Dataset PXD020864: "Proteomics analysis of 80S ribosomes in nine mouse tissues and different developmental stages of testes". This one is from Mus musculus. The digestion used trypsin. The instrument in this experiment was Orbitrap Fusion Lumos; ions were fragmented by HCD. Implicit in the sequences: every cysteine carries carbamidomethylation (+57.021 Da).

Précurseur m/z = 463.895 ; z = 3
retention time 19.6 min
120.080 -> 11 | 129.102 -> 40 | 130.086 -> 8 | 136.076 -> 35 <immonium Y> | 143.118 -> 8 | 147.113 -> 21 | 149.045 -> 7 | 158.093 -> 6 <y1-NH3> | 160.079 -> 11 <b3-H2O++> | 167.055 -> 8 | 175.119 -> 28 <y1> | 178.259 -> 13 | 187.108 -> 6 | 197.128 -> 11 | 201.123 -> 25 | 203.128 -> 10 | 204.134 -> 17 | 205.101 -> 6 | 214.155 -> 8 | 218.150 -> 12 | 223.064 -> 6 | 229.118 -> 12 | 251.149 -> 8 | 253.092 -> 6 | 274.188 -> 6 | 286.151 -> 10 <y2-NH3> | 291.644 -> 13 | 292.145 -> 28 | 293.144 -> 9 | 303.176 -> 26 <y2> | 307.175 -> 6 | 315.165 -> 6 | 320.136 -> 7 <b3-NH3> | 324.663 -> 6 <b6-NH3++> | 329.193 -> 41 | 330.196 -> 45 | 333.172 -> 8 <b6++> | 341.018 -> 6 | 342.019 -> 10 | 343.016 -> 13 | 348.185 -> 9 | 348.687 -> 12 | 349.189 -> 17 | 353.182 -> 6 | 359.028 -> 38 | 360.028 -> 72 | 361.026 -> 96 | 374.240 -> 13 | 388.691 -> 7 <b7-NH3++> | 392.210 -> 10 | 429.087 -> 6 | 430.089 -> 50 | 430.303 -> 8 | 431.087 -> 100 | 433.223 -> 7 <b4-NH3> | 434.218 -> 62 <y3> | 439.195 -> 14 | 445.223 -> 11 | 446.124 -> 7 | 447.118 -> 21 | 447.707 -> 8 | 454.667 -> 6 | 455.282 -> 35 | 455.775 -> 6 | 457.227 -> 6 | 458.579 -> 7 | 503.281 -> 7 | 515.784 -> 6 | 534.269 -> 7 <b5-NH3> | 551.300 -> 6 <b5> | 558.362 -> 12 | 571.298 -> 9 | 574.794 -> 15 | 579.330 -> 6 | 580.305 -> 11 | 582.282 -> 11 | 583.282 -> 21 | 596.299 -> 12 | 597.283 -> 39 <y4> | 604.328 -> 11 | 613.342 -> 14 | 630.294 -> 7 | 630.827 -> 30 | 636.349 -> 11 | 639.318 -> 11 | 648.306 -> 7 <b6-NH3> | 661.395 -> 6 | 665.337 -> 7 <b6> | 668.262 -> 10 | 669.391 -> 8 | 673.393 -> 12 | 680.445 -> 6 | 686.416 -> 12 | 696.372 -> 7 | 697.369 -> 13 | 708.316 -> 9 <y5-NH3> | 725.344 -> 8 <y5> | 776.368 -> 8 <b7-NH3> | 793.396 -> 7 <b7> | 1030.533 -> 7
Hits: {"QAHLTNQYMQR": "very strong"}
Mods: none
Chemical formula: C58H92N20O18S
Monoisotopic mass: 1388.6619 Da
Matched intensity: 20%
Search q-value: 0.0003
Source protein: Polyadenylate-binding protein 1 (Pabpc1, P29341)
Position in protein: 375-385
Species: Mus musculus
Precursor neutral mass: 1388.663 Da